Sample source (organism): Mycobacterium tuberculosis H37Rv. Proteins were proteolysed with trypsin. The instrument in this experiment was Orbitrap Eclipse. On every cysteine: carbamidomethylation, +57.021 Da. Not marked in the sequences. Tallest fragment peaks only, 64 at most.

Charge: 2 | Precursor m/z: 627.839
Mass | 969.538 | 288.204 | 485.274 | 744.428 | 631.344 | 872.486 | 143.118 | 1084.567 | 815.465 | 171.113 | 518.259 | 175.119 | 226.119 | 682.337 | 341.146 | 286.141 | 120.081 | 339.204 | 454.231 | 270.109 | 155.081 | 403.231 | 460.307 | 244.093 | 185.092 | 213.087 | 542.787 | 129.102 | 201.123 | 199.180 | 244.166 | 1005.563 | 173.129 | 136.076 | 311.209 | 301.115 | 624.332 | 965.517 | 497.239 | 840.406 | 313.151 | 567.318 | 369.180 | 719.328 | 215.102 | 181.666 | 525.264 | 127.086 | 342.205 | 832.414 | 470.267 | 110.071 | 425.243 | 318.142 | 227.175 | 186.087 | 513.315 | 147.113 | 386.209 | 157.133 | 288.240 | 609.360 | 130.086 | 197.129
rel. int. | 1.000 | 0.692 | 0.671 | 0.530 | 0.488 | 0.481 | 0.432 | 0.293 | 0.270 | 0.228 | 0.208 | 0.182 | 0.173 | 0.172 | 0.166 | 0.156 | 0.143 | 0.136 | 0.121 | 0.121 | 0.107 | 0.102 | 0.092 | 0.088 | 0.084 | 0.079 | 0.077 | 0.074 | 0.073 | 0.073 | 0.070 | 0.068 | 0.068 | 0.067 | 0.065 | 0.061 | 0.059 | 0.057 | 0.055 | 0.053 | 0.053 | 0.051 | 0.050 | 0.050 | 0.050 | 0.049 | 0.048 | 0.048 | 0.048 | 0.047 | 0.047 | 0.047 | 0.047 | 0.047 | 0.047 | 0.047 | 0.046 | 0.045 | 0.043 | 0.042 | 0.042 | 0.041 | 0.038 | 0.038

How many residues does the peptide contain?
12 residues in total.

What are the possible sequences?
1. AVDPGALIDDIR 99%

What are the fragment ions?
[(127.086, "PG-CO internal"), (143.118, "a2"), (155.081, "PG internal"), (171.113, "b2"), (175.119, "y1"), (185.092, "DP-CO internal"), (199.180, "LI-CO internal"), (213.087, "DP internal"), (215.102, "VD internal"), (226.119, "PGA internal"), (227.175, "LI internal"), (270.109, "DPG internal"), (286.141, "b3"), (288.204, "y2"), (339.204, "PGAL internal"), (341.146, "DPGA internal"), (342.205, "LID internal"), (369.180, "VDPG internal"), (386.209, "y3-NH3"), (403.231, "y3"), (485.274, "y9^2+"), (518.259, "y4"), (542.787, "y10^2+"), (567.318, "PGALID internal"), (624.332, "b7"), (631.344, "y5"), (744.428, "y6"), (815.465, "y7"), (872.486, "y8"), (969.538, "y9"), (1084.567, "y10")]